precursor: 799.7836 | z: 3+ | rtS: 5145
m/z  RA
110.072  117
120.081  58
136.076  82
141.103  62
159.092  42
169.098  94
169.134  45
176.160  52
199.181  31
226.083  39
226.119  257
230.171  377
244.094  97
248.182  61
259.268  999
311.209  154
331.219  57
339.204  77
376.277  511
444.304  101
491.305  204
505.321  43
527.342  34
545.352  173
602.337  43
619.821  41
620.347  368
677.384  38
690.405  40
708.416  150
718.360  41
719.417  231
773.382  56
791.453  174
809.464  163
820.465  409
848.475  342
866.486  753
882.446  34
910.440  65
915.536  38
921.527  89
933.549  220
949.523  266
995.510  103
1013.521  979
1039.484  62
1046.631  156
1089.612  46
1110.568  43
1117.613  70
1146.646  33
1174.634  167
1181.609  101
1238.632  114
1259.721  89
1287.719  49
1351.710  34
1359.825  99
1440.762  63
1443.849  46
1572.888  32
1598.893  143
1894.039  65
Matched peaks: 376.277 -> y1 +K[TMT6plex]; 491.305 -> y2 +D; 620.347 -> y3 +E; 719.417 -> y4 +V; 820.465 -> y5 +T; 933.549 -> y6 +L; 1046.631 -> y7 +L; 331.219 -> b1 +[TMT6plex]-T; 444.304 -> b2 +I; 545.352 -> b3 +T; 708.416 -> b4 +Y; 809.464 -> b5 +T; 866.486 -> b6 +G; 1013.521 -> b7 +M[Oxidation]; 1110.568 -> b8 +P; 1181.609 -> b9 +A; 1238.632 -> b10 +G; 1351.710 -> b11 +I; 602.337 -> y3-H2O; 915.536 -> y6-H2O; 527.342 -> b3-H2O; 690.405 -> b4-H2O; 791.453 -> b5-H2O; 848.475 -> b6-H2O; 949.523 -> b7-CH4SO; 995.510 -> b7-H2O; 1117.613 -> b9-CH4SO; 1174.634 -> b10-CH4SO; 1287.719 -> b11-CH4SO; 141.103 -> internal PA-CO; 169.098 -> internal PA; 226.119 -> internal PAG; 339.204 -> internal PAGI; 136.076 -> imm(Y); 230.171 -> cleaved tag
Candidate: [TMT6plex]-TITYTGM[Oxidation]PAGILLTVEDK[TMT6plex], probability 99%
Modifications: a TMT 6/10/11-plex tag on the N-terminus, oxidation on M7 and a TMT 6/10/11-plex tag on K18; Elemental formula: C102[13C]8H183N21[15N]2O33S; Calculated mass: 2396.3278 Da; Precursor mass error: +0.5 ppm; Bond coverage: 17 of 17; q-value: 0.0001; Organism: Bacillus subtilis; Neutral mass: 2396.329 Da

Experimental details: Source species: Bacillus subtilis PY79. Experimental condition: strain: PY79; material: mature spores; extract: high pH reversed-phase peptide fraction; fraction: 4. Digestion was done with trypsin. Measured on Orbitrap Fusion.